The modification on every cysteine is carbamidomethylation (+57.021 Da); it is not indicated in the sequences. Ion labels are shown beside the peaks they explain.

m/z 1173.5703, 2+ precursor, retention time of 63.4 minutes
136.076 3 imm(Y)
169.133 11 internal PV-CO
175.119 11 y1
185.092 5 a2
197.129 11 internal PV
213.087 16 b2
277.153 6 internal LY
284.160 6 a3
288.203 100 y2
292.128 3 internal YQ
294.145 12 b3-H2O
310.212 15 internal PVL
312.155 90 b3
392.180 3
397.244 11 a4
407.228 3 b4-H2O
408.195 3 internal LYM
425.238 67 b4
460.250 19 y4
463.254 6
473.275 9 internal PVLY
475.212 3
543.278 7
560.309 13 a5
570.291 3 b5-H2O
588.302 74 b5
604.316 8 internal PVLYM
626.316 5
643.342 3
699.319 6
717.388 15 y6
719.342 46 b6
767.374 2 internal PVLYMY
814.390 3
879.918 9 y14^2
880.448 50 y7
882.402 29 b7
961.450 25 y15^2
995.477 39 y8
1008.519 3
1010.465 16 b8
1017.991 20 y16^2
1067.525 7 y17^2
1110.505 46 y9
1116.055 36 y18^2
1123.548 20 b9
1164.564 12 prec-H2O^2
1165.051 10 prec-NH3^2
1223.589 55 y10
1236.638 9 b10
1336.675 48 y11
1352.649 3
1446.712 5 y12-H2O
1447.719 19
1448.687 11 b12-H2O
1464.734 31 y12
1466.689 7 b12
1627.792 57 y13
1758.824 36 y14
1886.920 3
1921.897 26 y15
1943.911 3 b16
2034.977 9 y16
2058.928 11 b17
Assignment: DPVLYMYQLLDDYKEGDLR - 99%
Chemical formula: C106H160N24O34S; Calculated mass: 2345.1249 Da; Error: +0.5 ppm; Observed mass: 2345.126 Da

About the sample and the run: The origin of the sample is Homo sapiens. The enzyme used for digestion was trypsin. Precursor fragmentation: HCD.